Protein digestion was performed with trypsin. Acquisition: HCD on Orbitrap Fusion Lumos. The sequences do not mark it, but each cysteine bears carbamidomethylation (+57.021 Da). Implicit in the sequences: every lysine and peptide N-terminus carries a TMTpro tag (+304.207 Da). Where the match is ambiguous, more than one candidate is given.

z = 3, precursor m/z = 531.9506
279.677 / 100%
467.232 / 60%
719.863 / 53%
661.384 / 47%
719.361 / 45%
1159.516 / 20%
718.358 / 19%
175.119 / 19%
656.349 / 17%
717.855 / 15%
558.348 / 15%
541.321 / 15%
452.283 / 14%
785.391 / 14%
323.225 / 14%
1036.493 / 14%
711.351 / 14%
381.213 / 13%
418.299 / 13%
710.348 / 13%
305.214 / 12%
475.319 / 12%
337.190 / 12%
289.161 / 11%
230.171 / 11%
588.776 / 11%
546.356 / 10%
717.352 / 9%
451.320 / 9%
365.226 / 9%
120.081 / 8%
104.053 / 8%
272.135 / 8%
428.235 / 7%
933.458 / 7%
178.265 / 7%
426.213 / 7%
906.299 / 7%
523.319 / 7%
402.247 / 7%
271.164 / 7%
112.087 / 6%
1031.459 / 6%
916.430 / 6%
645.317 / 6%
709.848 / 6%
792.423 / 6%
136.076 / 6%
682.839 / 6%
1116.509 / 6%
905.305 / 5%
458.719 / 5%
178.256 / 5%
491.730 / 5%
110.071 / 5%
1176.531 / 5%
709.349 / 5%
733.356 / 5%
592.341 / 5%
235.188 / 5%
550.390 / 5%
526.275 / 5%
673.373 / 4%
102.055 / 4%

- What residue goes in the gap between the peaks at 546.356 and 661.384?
  gap=115.028; residue=aspartate (D); residue mass=115.027

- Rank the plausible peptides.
  LGADMEDLRNR
Reliability: very strong

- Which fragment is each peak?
  102.055 imm E, 104.053 imm M, 112.087 imm R-NH3, 175.119 y1+, 271.164 y4-NH3++, 272.135 y2-NH3+, 279.677 y4++, 289.161 y2+, 305.214 tag ion, 337.190 y5++, 418.299 b1+, 428.235 y3-NH3+, 458.719 y7-NH3++, 467.232 y7++, 475.319 b2+, 526.275 parent-NH3+++, 541.321 y4-NH3+, 546.356 b3+, 558.348 y4+, 588.776 y10++, 656.349 y5-NH3+, 661.384 b4+, 673.373 y5+, 785.391 y6-NH3+, 792.423 b5+, 916.430 y7-NH3+, 933.458 y7+, 1031.459 y8-NH3+, 1036.493 b7+, 1159.516 y10-NH3+, 1176.531 y10+

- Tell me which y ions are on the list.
  y1, y2, y4, y5, y7 and y10.